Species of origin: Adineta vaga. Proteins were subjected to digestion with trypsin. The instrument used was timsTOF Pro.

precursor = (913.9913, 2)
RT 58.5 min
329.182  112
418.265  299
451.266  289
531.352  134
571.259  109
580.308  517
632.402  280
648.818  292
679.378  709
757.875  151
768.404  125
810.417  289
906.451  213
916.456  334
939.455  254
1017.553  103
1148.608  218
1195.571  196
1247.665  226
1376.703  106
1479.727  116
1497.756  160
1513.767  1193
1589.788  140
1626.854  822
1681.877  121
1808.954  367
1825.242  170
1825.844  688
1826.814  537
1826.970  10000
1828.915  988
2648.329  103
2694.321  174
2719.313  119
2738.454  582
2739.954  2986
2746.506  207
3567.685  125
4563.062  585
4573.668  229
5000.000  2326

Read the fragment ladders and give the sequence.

The 2+ precursor at m/z 913.9913 corresponds to a neutral mass of 1825.968 Da.

y series read C-terminus first; origin at water plus a proton (19.018):
y? 418.265: +399.247 = residues not identified by this step
y? 531.352: +113.087 = L/I
y? 632.402: +101.050 = T
y? 1017.553: +385.151 = residues not identified by this step
y? 1148.608: +131.055 = M
y? 1247.665: +99.057 = V
y? 1376.703: +129.038 = E
y? 1513.767: +137.064 = H
y? 1626.854: +113.087 = L/I
Intact peptide (MH+) less the final y ion: 200.12 = perhaps L/I + S, or T + V (order unknown)

b fragments, read from the N-terminus, starting with one proton (1.007):
b? 451.266: +450.259 = residues not identified by this step
b? 580.308: +129.042 = E
b? 679.378: +99.070 = V
b? 810.417: +131.039 = M
b? 939.455: +129.038 = E
b? 1195.571: +256.116 = tentatively Q + Q

Together the steps give (200.12 Da)LHEVME(256.116 Da)TL(399.247 Da), with each open stretch written as its mass. Mass does not tell L from I, so L stands for either.

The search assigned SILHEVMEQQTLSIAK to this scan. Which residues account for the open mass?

200.12: SI, 200.116 by calculation
256.116: QQ, 256.117 by calculation
399.247: SIAK, 399.248 by calculation
Calculated mass 1825.961 Da; observed 1825.968 Da.

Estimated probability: 0.99
Ions assigned: 418.27 y(4); 451.27 b(4); 531.35 y(5); 580.31 b(5); 632.40 y(6); 648.82 b(11)++; 679.38 b(6); 810.42 b(7); 939.46 b(8); 1017.55 y(9); 1148.61 y(10); 1195.57 b(10); 1247.67 y(11); 1376.70 y(12); 1479.73 b(13)-NH3; 1513.77 y(13); 1626.85 y(14); 1826.97 precursor